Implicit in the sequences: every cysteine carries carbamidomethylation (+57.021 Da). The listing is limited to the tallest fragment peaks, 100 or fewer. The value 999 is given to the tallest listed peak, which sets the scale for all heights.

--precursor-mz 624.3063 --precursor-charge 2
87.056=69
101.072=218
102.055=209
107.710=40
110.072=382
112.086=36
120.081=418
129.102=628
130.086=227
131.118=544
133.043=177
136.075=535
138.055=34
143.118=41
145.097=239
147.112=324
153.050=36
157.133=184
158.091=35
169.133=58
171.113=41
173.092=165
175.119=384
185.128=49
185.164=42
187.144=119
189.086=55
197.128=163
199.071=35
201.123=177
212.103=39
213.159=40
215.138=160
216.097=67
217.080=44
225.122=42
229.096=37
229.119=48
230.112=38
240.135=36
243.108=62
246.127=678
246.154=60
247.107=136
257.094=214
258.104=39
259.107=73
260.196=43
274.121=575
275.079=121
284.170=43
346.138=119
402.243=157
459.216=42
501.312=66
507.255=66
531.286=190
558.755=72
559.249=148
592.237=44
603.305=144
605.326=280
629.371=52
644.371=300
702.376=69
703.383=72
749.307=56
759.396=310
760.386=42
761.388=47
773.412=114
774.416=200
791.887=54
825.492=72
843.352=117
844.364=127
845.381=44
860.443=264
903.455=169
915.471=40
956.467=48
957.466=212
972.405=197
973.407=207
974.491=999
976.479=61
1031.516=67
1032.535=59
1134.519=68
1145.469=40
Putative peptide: LCNTDLENLR
Confidence: high
Mods: only the fixed ones
Molecular formula: C50H86N16O19S
Mass error: +0.4 ppm
Cleavages seen: 8 of 9
Explained peaks:
mz,ion
87.056,imm N
102.055,imm E
112.086,imm R-NH3
133.043,imm C(cam)
158.091,y1-NH3
175.119,y1
246.127,a2
274.121,b2
402.243,y3
531.286,y4
558.755,y9-H2O++
559.249,y9-NH3++
644.371,y5
759.396,y6
860.443,y7
956.467,y8-H2O
957.466,y8-NH3
974.491,y8
1134.519,y9

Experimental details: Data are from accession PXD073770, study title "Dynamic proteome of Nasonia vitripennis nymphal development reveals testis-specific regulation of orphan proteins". Sample from Nasonia vitripennis. The protease here was trypsin. Instrument: Q Exactive HF.